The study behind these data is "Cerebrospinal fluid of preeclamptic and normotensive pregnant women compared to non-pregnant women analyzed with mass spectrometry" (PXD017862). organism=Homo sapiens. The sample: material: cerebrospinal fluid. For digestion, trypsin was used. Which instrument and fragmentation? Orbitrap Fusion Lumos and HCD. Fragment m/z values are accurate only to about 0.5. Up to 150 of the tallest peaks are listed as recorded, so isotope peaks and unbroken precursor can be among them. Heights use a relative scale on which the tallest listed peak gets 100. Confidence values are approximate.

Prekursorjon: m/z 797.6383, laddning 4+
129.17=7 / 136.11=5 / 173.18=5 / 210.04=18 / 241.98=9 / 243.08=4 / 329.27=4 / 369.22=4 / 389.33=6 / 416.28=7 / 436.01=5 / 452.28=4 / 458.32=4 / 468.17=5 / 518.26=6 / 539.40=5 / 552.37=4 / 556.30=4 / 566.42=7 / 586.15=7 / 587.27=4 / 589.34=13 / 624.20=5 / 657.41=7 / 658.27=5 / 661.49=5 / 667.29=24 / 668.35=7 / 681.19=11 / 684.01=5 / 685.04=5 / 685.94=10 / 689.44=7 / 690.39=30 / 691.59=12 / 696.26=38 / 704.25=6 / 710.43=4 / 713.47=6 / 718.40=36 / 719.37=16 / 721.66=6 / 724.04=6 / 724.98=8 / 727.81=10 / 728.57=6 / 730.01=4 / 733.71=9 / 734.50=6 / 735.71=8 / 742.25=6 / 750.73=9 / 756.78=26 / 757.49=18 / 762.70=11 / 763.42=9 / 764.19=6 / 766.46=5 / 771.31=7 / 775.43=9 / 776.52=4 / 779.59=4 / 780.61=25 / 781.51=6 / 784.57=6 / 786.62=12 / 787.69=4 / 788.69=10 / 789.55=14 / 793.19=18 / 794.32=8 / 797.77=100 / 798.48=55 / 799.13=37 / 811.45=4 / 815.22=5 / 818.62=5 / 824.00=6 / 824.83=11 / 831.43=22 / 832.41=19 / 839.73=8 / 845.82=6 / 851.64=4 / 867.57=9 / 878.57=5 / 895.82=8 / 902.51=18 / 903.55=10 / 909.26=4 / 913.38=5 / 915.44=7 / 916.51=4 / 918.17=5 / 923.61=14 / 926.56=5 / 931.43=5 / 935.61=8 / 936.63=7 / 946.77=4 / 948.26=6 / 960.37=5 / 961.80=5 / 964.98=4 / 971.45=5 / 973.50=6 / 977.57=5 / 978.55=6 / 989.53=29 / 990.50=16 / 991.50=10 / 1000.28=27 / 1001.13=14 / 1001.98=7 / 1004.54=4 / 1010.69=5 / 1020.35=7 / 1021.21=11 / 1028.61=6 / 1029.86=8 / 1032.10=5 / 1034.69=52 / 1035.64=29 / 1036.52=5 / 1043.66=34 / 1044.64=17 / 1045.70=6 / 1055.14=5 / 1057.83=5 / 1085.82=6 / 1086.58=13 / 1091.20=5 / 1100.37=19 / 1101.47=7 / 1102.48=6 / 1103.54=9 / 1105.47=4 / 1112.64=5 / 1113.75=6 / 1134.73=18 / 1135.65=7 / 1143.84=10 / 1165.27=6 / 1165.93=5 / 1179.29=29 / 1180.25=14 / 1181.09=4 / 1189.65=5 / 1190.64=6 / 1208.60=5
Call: KEEEGSAN[+0.9840]RRPEDQELESLSAIEAELEK (0.40) or KEEEGSANRRPEDQ[+0.9840]ELESLSAIEAELEK (0.35) or KEEEGSANR[+0.9840]RPEDQELESLSAIEAELEK (0.05) or KEEEGSANRR[+0.9840]PEDQELESLSAIEAELEK (0.05)
The peaks do not settle the modification site.
From protein: Chromogranin-A (CHGA, P10645)
Protein's organism: Homo sapiens
Precursor neutral mass: 3186.524 Da
Fragment ions (best match):
y3 389.33
y4 518.26
y5 589.34
b17+++ 667.29
b18+++ 696.26
y6 718.40
y6 iso1 719.37
p-H2O++++ 793.19
y7 831.43
y8 902.51
y8 iso1 903.55
b16++ 935.61
y9 989.53
y9 iso1 990.50
b17++ 1000.28
b18-H2O++ 1034.69
b18++ 1043.66
b19++ 1100.37
b20-H2O++ 1134.73
b20++ 1143.84
b21++ 1179.29
y11 1189.65